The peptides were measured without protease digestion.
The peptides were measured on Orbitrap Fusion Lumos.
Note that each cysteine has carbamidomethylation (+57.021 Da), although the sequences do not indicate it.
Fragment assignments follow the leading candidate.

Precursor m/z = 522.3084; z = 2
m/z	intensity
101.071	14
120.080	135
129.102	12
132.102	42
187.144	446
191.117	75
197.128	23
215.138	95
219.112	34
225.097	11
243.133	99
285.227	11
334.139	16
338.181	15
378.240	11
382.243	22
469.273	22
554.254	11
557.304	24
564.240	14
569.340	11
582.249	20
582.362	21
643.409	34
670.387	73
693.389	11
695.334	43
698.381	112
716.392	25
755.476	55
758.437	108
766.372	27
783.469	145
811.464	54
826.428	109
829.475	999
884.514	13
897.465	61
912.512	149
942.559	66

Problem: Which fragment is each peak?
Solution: y1 = 132.102; a2 = 187.144; b2-H2O = 197.128; b2 = 215.138; y2-H2O = 243.133; b5 = 557.304; y5 = 643.409; b6 = 670.387; a7 = 755.476; y6 = 758.437; b7 = 783.469; y7-H2O = 811.464; y7 = 829.475; a8 = 884.514; b8 = 912.512; y8 = 942.559

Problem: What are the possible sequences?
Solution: TLADRLLEL, probability 0.99

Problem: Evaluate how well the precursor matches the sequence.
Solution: The error is 0.0 ppm relative to the theoretical m/z of 522.3084.